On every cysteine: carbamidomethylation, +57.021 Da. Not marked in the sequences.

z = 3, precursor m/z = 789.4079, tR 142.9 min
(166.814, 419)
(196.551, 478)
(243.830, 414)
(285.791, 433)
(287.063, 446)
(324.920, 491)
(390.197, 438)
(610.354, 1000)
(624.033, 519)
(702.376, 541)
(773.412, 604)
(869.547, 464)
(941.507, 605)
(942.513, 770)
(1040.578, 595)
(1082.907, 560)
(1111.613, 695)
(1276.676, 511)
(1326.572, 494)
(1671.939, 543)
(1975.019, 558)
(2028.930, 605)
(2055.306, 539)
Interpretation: LPALTNPYAVAMTSYALAQENK
Conf.: very likely, 90%
Modified residues: none; Theoretical neutral mass: 2365.1988 Da; Bond coverage: 7 of 21; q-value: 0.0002; Order not fixed by the main ion series: L1-N6, P7-A9, M12-Y15, L17-Q19, E20-K22
Peaks accounted for:
390.197  y3
610.354  b6
702.376  y6
773.412  y7
941.507  b9
1040.578  b10
1111.613  b11

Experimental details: Sample from Sparus aurata. Sample details: material: liver; trial: hypoxia; time: 48 h. Peptides were produced with trypsin as the protease. Mass spectrometer: Q Exactive.